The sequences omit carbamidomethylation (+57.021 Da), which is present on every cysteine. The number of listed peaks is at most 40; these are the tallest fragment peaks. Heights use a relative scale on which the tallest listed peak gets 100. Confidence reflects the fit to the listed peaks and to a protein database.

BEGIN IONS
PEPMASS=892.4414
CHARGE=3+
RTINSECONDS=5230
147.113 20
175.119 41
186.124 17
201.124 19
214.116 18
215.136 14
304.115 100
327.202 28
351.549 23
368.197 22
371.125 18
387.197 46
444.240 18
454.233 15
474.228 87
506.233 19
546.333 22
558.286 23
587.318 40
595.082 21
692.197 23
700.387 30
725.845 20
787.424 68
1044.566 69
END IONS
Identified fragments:
y1 +R: 175.119
y3 +PD: 387.197
y4 +S: 474.228
y5 +L: 587.318
y6 +I: 700.387
y7 +S: 787.424
y10 +GSL: 1044.566
b2 +IT: 215.136
b4 +TQ: 444.240
b5 +N: 558.286
internal SL: 201.124
Candidate sequences:
  ITTQNPLNQSSMNAMGSLSILSPDR (confidence 90%)
Modified residues: none | Formula: C110H187N33O40S2 | Explained intensity: 55% | Bond coverage: 10 of 24 | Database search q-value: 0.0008 | Protein: Stalled ribosome sensor GCN1 (GCN1, A0A3Q1N191) | Observed mass: 2674.302 Da | Order not shown by the fragments: I1-T2, T3-Q4, P6-M15, G16-L18, P23-D24

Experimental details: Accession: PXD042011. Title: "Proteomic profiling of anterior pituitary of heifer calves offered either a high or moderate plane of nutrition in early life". Sample origin: Bos taurus. Sample details: material: anterior pituitary; time: 21 weeks of age. Protease for the digest: trypsin. Recorded with HCD fragmentation (instrument: Q Exactive HF).